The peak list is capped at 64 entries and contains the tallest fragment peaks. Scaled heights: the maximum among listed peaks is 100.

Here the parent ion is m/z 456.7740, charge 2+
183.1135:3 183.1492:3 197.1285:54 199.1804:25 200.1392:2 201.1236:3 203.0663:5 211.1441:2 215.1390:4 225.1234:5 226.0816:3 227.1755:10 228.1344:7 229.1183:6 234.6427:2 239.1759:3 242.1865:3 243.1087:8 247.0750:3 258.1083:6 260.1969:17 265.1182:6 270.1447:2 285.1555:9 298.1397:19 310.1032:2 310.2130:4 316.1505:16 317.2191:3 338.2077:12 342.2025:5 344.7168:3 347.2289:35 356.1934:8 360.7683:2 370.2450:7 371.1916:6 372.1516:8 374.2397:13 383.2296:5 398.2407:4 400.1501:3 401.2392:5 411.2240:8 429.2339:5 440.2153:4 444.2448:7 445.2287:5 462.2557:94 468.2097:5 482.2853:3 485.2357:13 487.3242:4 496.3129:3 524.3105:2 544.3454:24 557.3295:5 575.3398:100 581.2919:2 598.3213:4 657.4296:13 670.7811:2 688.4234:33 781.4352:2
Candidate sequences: {"[Gln->pyro-Glu]-QILLDSIK": "99%"}
Elemental formula: C42H73N9O13 | Theoretical neutral mass: 911.5328 Da | Precursor error: +0.7 ppm | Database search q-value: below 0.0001 | Protein match: inorganic diphosphatase (ppa, Q8KE67) | Location: 123-130 | Stretches of unproven order: Q1-I2, I7-K8
Explained peaks:
| m/z | ion |
|---|---|
| 183.11 | int(SI-H2O) |
| 197.13 | a2 |
| 199.18 | int(IL-CO) |
| 201.12 | int(SI) |
| 203.07 | int(DS) |
| 225.12 | b2 |
| 227.18 | int(IL) |
| 229.12 | int(LD) |
| 242.19 | y2-H2O |
| 260.20 | y2 |
| 298.14 | int(LDS-H2O) |
| 310.21 | a3 |
| 316.15 | int(LDS) |
| 338.21 | b3 |
| 342.20 | int(LLD) |
| 344.72 | y6^2+ |
| 347.23 | y3 |
| 429.23 | int(LLDS) |
| 444.24 | y4-H2O |
| 445.23 | y4-NH3 |
| 462.26 | y4 |
| 557.33 | y5-H2O |
| 575.34 | y5 |
| 688.42 | y6 |

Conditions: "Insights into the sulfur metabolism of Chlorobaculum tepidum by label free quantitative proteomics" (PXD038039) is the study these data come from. Sample origin: Chlorobaculum tepidum TLS. Sample conditions: material: whole cell lysate; time: 40 hours post incubation. The digesting enzyme was trypsin. Fragmentation by HCD.